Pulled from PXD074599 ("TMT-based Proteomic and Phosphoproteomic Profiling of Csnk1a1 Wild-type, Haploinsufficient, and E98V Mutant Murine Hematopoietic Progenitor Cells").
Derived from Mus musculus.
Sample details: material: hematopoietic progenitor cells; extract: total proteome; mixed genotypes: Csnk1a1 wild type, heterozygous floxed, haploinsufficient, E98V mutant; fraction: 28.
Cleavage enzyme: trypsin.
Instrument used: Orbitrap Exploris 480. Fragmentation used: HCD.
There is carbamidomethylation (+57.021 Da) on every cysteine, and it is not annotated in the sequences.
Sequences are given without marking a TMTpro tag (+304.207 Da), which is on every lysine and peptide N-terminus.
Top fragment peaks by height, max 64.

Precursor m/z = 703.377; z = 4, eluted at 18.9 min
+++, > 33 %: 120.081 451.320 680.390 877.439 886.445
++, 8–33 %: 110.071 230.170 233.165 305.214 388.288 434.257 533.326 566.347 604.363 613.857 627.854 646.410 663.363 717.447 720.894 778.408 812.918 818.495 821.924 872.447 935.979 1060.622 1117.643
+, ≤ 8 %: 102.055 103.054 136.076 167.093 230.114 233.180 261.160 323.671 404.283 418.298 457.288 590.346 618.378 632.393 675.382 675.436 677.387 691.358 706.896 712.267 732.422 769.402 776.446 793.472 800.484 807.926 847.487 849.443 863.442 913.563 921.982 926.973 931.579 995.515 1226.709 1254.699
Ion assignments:
102.06: E immonium
110.07: H immonium
120.08: F immonium
233.17: FI-CO internal
261.16: FI internal
305.21: intact tag
434.26: b1
451.32: y1
533.33: b2
566.35: y2
627.85: b9^2+
646.41: b3
663.36: y3-NH3
680.39: y3
717.45: b4
720.89: b10^2+
769.40: b11-H2O^2+
776.45: y4-NH3
778.41: b11^2+
793.47: y4
800.48: b5-H2O
812.92: b12-H2O^2+
818.50: b5
821.92: b12^2+
877.44: b13-H2O^2+
886.45: b13^2+
913.56: b6-H2O
926.97: b14-H2O^2+
931.58: b6
935.98: b14^2+
1060.62: b7
1117.64: b8
1226.71: a9
1254.70: b9
Likeliest peptide: EVLATLEGHWDSEVFINDK
Match probability: 99%
PTMs: only the fixed ones
Elemental formula: C115[13C]14H198N26[15N]4O39
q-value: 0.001
Protein: Oxysterol-binding protein-related protein 8 (Osbpl8, B9EJ86)
Protein positions: 630-648
Protein's organism: Mus musculus
Order not fixed by the main ion series: none